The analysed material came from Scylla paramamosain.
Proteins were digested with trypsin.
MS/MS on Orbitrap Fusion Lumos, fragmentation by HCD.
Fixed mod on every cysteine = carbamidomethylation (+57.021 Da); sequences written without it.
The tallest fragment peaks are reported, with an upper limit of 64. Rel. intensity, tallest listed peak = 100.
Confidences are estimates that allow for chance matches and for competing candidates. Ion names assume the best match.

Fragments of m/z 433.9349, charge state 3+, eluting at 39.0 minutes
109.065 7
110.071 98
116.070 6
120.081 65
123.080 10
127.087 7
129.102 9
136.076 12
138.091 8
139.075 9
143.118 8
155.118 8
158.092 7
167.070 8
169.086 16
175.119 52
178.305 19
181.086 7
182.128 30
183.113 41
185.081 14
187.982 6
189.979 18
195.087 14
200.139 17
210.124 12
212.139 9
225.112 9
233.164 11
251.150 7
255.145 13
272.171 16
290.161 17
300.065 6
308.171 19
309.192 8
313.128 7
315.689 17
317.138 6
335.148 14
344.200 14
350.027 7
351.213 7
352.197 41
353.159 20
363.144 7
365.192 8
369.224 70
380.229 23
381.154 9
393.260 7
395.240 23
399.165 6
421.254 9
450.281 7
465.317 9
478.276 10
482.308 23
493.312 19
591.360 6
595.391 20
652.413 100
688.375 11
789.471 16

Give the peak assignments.
175.119 [y1 +R]; 272.171 [y2 +P]; 369.224 [y3 +P]; 482.308 [y4 +I]; 595.391 [y5 +L]; 652.413 [y6 +G]; 789.471 [y7 +H]; 395.240 [y7++]; 158.092 [y1-NH3]; 255.145 [y2-NH3]; 351.213 [y3-H2O]; 352.197 [y3-NH3]; 210.124 [b2-H2O]; 380.229 [b4-H2O]; 493.312 [b5-H2O]; 315.689 [b6-H2O++]; 688.375 [b7-NH3]; 344.200 [b7-H2O++]; 200.139 [a2]; 195.087 [int(HG)]; 251.150 [int(LH)]; 308.171 [int(GLH)]; 365.192 [int(GLHG)]; 421.254 [int(LGLH)]; 110.071 [imm. H]

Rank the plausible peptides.
QVLGLHGLIPPR
Confidence: 99%

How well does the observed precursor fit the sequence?
The calculated m/z comes out at 433.9347, for an error of +0.4 ppm.

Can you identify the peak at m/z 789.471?
Ion: y7. m/z: 789.471. Corresponds to the last 7 residues (HGLIPPR), charge 1+.